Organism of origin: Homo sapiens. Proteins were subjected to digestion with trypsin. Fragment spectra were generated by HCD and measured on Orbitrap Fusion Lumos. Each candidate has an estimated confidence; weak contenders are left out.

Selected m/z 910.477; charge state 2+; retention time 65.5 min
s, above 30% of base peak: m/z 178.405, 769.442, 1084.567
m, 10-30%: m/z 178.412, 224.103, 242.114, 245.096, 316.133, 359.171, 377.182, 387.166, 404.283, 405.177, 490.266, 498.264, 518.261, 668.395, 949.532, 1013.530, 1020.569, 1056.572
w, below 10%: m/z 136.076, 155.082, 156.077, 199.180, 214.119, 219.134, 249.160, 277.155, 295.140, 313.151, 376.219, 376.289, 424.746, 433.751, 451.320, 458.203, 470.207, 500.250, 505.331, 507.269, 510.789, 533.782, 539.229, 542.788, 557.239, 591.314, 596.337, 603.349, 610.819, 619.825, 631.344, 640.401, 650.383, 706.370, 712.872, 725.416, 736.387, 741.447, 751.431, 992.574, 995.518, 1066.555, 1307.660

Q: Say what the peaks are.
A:
y(2) +IS	219.134
y(7)	736.387
b(1) +(tmtpro)-V	404.283
b(2) +T	505.331
b(3) +Y	668.395
b(4) +T	769.442
b(6) +PM(ox)	1013.530
b(7) +A	1084.567
b(3)-H2O	650.383
b(4)-H2O	751.431
b(6)-CH4SO	949.532
b(6)-H2O	995.518
b(7)-CH4SO	1020.569
b(7)-H2O	1066.555
b(10)-H2O	1307.660
a(1)	376.289
a(3)	640.401
a(4)	741.447
a(7)	1056.572
int(PG)	155.082
int(PGS-H2O)	224.103
int(PGS)	242.114
int(PM(ox))	245.096
int(YL-CO)	249.160
int(YL)	277.155
int(APGS)	313.151
int(PM(ox)A)	316.133
int(PGSY)	405.177
int(PM(ox)APG)	470.207
int(PGSYL)	518.261
int(PM(ox)APGS)	557.239
int(PGSYLI)	631.344
Y immonium	136.076

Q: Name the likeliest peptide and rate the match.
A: (tmtpro)-VTYTPM(ox)APGSYLIS
Confidence: almost certain, 99%

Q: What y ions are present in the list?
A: y2 and y7.

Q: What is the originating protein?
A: Filamin-A (FLNA, P21333), residues 2485 to 2498.